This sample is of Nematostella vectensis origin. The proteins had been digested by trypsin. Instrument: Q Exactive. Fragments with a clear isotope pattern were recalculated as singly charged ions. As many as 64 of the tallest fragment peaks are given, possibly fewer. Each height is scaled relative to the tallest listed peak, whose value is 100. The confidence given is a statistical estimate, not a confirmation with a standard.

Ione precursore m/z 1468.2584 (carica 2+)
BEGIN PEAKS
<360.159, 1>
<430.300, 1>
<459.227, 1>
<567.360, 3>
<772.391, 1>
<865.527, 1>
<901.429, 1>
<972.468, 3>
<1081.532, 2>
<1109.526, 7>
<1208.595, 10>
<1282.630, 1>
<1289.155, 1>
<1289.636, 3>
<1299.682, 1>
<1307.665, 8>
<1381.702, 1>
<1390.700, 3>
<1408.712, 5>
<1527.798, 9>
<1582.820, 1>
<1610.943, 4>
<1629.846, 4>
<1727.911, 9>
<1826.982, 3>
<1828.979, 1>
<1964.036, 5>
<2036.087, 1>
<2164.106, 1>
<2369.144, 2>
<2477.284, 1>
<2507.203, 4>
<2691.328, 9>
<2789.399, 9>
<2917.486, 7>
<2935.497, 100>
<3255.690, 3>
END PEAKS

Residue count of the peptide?
Residues: 27.

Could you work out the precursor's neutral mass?
(m/z − 1.00728) × 2 = 2934.502 Da.

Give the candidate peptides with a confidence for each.
MVEVLAEEAHVVTPMSEFAGQIHAIVK
Confidence: 99%

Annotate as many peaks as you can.
2935.497 (prec) | 1208.595 (b11) | 1527.798 (y14) | 1727.911 (y16) | 2789.399 (b26) | 1307.665 (b12) | 1109.526 (b10) | 1964.036 (y18) | 1408.712 (b13) | 1826.982 (y17) | 567.360 (y5) | 1390.700 (b13-H2O) | 972.468 (b9) | 2369.144 (b22) | 1081.532 (a10) | 901.429 (b8) | 459.227 (b4) | 772.391 (b7) | 360.159 (b3) | 430.300 (y4) | 865.527 (y8) | 2164.106 (y20) | 2477.284 (y23)

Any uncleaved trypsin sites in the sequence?
No.